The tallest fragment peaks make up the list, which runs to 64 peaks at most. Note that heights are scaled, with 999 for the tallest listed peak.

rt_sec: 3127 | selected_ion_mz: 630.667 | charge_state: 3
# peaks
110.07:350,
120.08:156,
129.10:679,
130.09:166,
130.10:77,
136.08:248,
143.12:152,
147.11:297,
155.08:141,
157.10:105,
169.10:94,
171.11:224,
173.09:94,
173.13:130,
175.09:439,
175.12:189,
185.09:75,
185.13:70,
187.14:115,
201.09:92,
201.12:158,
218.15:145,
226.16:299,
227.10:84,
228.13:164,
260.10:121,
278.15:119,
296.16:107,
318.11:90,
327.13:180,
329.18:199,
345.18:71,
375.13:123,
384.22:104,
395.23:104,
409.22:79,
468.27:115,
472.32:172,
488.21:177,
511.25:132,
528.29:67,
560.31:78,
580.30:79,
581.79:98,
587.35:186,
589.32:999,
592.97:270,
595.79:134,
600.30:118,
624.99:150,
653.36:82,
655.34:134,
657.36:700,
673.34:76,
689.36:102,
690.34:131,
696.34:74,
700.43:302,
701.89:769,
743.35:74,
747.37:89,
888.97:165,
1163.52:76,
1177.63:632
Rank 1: LGW[Oxidation]DPKPGEGHLDALLR (75%)
Fragment ions: 110.07 [H immonium] | 143.12 [a2] | 171.11 [b2] | 175.12 [y1] | 375.13 [GW[Oxidation]D internal] | 472.32 [y4] | 488.21 [b4] | 587.35 [y5] | 589.32 [y11^2+] | 592.97 [y16^3+] | 595.79 [b11^2+] | 624.99 [parent-NH3^3+] | 653.36 [y12^2+] | 696.34 [b6-NH3] | 700.43 [y6] | 701.89 [y13^2+] | 888.97 [y16^2+] | 1177.63 [y11]

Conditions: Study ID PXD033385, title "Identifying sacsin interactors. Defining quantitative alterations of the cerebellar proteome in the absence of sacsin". The study's record names Homo sapiens and Mus musculus. Sample conditions: strain: C57BL/6; material: cerebellum; genotype: Sacs knockout; extract: whole tissue lysate (8 M urea); method: Orbitrap Exploris 480. Enzyme: trypsin. Fragment ions were generated by HCD.